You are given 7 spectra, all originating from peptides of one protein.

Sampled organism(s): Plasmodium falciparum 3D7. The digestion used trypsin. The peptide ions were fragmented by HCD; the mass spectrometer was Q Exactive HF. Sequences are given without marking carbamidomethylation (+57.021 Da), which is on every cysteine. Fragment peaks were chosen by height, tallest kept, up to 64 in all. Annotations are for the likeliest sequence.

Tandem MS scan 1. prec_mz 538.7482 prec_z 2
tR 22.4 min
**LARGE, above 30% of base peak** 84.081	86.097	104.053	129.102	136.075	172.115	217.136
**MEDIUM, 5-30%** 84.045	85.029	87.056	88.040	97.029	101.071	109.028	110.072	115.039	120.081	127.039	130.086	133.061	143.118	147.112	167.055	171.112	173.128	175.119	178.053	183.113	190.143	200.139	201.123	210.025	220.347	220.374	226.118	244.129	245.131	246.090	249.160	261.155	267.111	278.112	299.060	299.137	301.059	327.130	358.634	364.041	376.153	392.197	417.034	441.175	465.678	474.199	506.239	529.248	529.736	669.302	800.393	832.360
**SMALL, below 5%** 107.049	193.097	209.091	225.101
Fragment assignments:
mz,ion
147.112,y1 +K
261.155,y2 +N
392.197,y3 +M
506.239,y4 +N
669.302,y5 +Y
832.360,y6 +Y
245.131,b2 +ML
129.102,y1-H2O
130.086,y1-NH3
244.129,y2-NH3
217.136,a2
246.090,int(NM)
278.112,int(YN)
441.175,int(YYN)
84.081,immonium K-NH3
86.097,immonium L/I
87.056,immonium N
104.053,immonium M
136.075,immonium Y
Rank 1: MLYYNMNK
Estimated confidence: 99%

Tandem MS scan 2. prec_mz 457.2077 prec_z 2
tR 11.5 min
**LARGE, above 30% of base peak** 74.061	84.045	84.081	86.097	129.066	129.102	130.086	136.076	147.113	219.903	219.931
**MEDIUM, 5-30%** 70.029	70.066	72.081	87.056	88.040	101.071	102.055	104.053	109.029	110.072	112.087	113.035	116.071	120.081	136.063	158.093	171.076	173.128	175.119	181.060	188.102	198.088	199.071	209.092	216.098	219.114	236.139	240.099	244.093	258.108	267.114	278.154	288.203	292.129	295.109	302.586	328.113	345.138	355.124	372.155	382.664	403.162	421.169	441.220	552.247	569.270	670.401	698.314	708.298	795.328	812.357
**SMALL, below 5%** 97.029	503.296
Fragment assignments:
mz,ion
147.113,y1 +K
278.154,y2 +M
441.220,y3 +Y
569.270,y4 +Q
698.314,y5 +E
812.357,y6 +N
216.098,b2 +TN
345.138,b3 +E
129.102,y1-H2O
130.086,y1-NH3
552.247,y4-NH3
795.328,y6-NH3
198.088,b2-H2O
199.071,b2-NH3
328.113,b3-NH3
74.061,a1
188.102,a2
403.162,int(EQY-H2O)
421.169,int(EQY)
84.045,immonium E-H2O
84.081,immonium K-NH3
87.056,immonium N
101.071,immonium Q
102.055,immonium E
104.053,immonium M
136.076,immonium Y
Rank 1: TNEQYMK
Estimated confidence: 99%

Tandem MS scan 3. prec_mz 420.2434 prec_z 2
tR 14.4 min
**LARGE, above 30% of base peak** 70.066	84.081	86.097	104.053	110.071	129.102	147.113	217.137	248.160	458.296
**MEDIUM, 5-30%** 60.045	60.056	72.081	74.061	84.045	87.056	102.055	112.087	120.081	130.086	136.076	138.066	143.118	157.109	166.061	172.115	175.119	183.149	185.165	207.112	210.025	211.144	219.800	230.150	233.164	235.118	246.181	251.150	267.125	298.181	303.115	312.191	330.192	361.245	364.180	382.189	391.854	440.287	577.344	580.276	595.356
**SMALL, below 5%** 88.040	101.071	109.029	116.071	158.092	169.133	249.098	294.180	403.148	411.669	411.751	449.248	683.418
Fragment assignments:
mz,ion
147.113,y1 +K
248.160,y2 +T
361.245,y3 +L
458.296,y4 +P
595.356,y5 +H
298.181,y5(2+)
382.189,b3 +MLH
129.102,y1-H2O
130.086,y1-NH3
230.150,y2-H2O
440.287,y4-H2O
577.344,y5-H2O
364.180,b3-H2O
217.137,a2
183.149,int(PL-CO)
211.144,int(PL)
235.118,int(HP)
251.150,int(LH)
294.180,int(PLT-H2O)
312.191,int(PLT)
449.248,int(HPLT)
70.066,immonium P
74.061,immonium T
84.081,immonium K-NH3
86.097,immonium L/I
104.053,immonium M
110.071,immonium H
Rank 1: MLHPLTK
Estimated confidence: 99%

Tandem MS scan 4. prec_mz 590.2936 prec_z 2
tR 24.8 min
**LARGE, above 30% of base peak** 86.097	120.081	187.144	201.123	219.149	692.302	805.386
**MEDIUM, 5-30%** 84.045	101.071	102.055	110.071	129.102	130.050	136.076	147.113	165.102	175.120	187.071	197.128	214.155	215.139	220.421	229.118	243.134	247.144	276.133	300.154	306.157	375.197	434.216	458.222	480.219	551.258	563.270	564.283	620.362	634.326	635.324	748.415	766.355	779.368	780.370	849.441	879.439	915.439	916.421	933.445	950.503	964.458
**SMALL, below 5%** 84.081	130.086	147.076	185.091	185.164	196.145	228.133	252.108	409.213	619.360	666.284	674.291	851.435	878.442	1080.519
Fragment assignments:
mz,ion
175.120,y1 +R
306.157,y2 +M
434.216,y3 +Q
563.270,y4 +E
692.302,y5 +E
805.386,y6 +I
933.445,y7 +Q
1080.519,y8 +F
247.144,b2 +VF
375.197,b3 +Q
674.291,y5-H2O
915.439,y7-H2O
916.421,y7-NH3
458.222,y7-H2O(2+)
219.149,a2
215.139,int(IE-CO)
243.134,int(IE)
276.133,int(FQ)
84.045,immonium E-H2O
86.097,immonium L/I
101.071,immonium Q
102.055,immonium E
120.081,immonium F
Rank 1: VFQIEEQMR
Estimated confidence: 99%

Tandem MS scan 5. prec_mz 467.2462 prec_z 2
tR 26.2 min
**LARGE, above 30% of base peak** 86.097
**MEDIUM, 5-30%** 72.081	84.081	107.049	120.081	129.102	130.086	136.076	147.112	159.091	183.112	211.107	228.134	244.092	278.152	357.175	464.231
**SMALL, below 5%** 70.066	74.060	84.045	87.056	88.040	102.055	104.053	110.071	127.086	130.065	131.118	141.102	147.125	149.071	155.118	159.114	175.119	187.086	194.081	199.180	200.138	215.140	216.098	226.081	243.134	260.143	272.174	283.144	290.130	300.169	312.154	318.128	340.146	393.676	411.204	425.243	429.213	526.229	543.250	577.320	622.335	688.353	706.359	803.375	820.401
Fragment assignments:
mz,ion
147.112,y1 +K
278.152,y2 +M
464.231,y3 +W
577.320,y4 +L
706.359,y5 +E
820.401,y6 +N
228.134,b2 +LN
357.175,b3 +E
129.102,y1-H2O
130.086,y1-NH3
260.143,y2-H2O
688.353,y5-H2O
803.375,y6-NH3
211.107,b2-NH3
340.146,b3-NH3
200.138,a2
215.140,int(EL-CO)
216.098,int(NE-CO)
226.081,int(NE-H2O)
243.134,int(EL)
244.092,int(NE)
272.174,int(LW-CO)
290.130,int(WM-CO)
300.169,int(LW)
318.128,int(WM)
411.204,int(ELW-H2O)
429.213,int(ELW)
84.045,immonium E-H2O
84.081,immonium K-NH3
86.097,immonium L/I
87.056,immonium N
102.055,immonium E
104.053,immonium M
159.091,immonium W
Rank 1: LNELWMK
Estimated confidence: 99%

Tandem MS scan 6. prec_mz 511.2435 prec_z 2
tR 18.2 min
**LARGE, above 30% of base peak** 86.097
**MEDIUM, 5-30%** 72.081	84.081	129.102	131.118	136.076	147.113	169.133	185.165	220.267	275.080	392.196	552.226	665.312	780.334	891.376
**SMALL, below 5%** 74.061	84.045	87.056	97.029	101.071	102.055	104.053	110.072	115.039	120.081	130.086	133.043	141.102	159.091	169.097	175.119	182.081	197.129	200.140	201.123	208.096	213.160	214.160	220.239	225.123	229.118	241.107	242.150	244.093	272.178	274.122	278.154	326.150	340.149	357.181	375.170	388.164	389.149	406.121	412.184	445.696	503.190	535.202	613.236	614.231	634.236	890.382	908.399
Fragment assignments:
mz,ion
147.113,y1 +K
278.154,y2 +M
392.196,y3 +N
552.226,y4 +C
665.312,y5 +L
780.334,y6 +D
908.399,y7 +Q
242.150,b2 +IQ
129.102,y1-H2O
130.086,y1-NH3
375.170,y3-NH3
535.202,y4-NH3
890.382,y7-H2O
891.376,y7-NH3
445.696,y7-H2O(2+)
225.123,b2-NH3
340.149,b3-NH3
201.123,int(DL-CO)
229.118,int(DL)
244.093,int(QD)
274.122,int(LC)
275.080,int(CN)
388.164,int(LCN)
389.149,int(DLC)
406.121,int(CNM)
503.190,int(DLCN)
84.045,immonium Q-NH3
84.081,immonium K-NH3
86.097,immonium L/I
87.056,immonium N
101.071,immonium Q
104.053,immonium M
133.043,immonium C(cam)
Rank 1: IQDLCNMK
Estimated confidence: 99%

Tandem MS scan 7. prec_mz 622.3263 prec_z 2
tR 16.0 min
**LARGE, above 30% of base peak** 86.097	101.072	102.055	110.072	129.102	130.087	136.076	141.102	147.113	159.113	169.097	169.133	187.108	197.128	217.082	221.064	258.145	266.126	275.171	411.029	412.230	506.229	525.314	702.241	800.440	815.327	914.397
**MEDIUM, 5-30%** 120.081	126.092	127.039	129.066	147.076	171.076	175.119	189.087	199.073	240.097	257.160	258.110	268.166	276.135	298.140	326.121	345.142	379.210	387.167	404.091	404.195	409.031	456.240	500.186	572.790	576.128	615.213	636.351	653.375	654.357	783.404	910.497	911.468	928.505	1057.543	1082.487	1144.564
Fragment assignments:
mz,ion
147.113,y1 +K
275.171,y2 +Q
412.230,y3 +H
525.314,y4 +L
653.375,y5 +Q
800.440,y6 +F
928.505,y7 +Q
1057.543,y8 +E
1144.564,y9 +S
572.790,y9(2+)
187.108,b2 +VS
129.102,y1-H2O
130.087,y1-NH3
257.160,y2-H2O
258.145,y2-NH3
636.351,y5-NH3
911.468,y7-NH3
456.240,y7-NH3(2+)
169.097,b2-H2O
298.140,b3-H2O
159.113,a2
345.142,int(SEQ)
379.210,int(QLH)
404.195,int(QFQ)
86.097,immonium L/I
101.072,immonium Q
102.055,immonium E
110.072,immonium H
120.081,immonium F
Rank 1: VSEQFQLHQK
Estimated confidence: 99%

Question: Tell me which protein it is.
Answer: HECT-type E3 ubiquitin transferase (PF3D7_0826100, Q8IB94).